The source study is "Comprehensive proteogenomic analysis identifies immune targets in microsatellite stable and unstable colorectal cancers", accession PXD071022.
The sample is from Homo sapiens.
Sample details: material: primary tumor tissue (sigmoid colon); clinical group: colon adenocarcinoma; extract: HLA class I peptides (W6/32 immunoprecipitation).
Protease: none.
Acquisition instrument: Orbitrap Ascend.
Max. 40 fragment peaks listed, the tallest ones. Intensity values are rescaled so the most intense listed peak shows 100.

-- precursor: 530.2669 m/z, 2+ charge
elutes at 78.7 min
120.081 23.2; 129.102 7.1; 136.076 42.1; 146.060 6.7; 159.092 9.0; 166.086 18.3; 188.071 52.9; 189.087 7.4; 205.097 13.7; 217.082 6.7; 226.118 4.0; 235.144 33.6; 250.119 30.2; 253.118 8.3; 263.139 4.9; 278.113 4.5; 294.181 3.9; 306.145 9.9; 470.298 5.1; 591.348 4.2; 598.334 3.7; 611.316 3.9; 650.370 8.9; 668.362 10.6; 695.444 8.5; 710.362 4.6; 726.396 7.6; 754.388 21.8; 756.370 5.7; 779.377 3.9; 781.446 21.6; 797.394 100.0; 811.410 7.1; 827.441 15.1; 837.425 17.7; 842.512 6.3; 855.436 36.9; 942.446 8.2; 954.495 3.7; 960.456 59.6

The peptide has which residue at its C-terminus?
Tryptophan, W.

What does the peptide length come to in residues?
Number of residues: 8.

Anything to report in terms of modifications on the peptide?
None to report.

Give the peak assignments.
y1 +W (205.097), y2 +T (306.145), y5 +RTF (710.362), y6 +S (797.394), y7 +Y (960.456), b2 +VY (263.139), b6 (754.388), b7 +T (855.436), y6-H2O (779.377), y7-H2O (942.446), b7-H2O (837.425), a2 (235.144), a6 (726.396), a7 (827.441), immonium F (120.081), immonium Y (136.076), immonium W (159.092)

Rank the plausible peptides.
{"VYSRTFTW": "very strong"}

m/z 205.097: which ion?
The annotation at m/z 205.097 is y1, which stands for the last residue (W), charge 1+.